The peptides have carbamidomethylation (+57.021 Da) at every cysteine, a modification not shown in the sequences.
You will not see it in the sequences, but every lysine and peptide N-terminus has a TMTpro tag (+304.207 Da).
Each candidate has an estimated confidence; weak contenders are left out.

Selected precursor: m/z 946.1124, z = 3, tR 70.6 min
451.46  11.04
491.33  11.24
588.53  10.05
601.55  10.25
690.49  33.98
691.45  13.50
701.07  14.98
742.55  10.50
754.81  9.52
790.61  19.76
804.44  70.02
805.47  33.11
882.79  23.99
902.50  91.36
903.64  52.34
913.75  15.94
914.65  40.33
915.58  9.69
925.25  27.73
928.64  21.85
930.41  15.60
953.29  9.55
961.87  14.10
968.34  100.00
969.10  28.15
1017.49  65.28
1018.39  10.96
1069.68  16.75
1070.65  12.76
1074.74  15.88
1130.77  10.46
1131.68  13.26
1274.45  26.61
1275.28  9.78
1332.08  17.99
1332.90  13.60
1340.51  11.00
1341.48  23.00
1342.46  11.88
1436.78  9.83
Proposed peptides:
1) WAQPDPMAQAGFYHQPASSGDDR | 99%
Mods: only the fixed ones | Intensity explained: 55% | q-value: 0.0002 | Source protein: Dual E2 ubiquitin-conjugating enzyme/E3 ubiquitin-protein ligase BIRC6 (BIRC6, Q9NR09) | Measured neutral mass: 2835.315 Da | Residues whose order the peaks leave open: A2-D5, P6-M7, G11-Y13, P16-D21
Fragment assignments: 804.44: y8, 1069.68: y10, 1436.78: y13, 754.81: y14(2+), 968.34: y18(2+), 491.33: b1, 902.50: b5, 1130.77: b7, 601.55: b8(2+), 701.07: b10(2+), 953.29: b14(2+), 1274.45: b21(2+), 1332.08: b22(2+), 690.49: b3 or y12(2+), 805.47: y8+i, 903.64: b5+i, 1070.65: y10+i

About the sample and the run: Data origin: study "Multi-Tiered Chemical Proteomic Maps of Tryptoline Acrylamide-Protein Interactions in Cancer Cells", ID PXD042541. Taxon: Homo sapiens. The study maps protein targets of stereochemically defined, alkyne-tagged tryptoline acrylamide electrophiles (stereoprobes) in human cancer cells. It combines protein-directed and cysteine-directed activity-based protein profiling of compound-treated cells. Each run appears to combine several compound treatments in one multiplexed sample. Sample conditions: strain: Ramos; material: cells. The protease here was trypsin. Note that fragmentation was by CID. Expect fragment mass errors of up to 0.5 m/z.